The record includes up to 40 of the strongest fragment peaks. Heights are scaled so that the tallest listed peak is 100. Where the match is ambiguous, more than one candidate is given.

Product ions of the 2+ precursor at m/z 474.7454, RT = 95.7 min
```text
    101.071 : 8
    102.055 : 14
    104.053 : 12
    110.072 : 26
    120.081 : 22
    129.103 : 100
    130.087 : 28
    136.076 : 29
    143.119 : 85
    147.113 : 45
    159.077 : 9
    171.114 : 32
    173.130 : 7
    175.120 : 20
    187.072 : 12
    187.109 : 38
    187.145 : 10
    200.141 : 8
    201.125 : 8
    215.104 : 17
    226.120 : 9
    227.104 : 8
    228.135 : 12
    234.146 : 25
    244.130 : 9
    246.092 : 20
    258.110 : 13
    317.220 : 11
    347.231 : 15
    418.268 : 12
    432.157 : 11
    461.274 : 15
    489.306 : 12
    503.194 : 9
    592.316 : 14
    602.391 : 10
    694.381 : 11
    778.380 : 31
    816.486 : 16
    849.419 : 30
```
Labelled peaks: imm E = 102.055; imm M = 104.053; y1-H2O = 129.103; y1-NH3 = 130.087; a2 = 143.119; y1 = 147.113; int(GE-CO) = 159.077; b2 = 171.114; int(LS-CO) = 173.130; int(GE) = 187.072; a3 = 200.141; int(LS) = 201.125; b3 = 228.135; y2 = 234.146; int(MN) = 246.092; int(AGE) = 258.110; y3 = 347.231; int(GEMN) = 432.157; y4 = 461.274; y5 = 592.316; y7 = 778.380; y8 = 849.419
Suggested sequence: VAGEMNLSK [99%]
Modified residues: none
Formula: C39H69N11O14S
Matched intensity: 66%
Bond coverage: 8 of 8
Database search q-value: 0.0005

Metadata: Recorded for this sample: organism: human gut metagenome; material: feces; clinical group: healthy. Proteins were cut into peptides with trypsin. The mass spectrometer used was orbitrap, with HCD as the fragmentation method.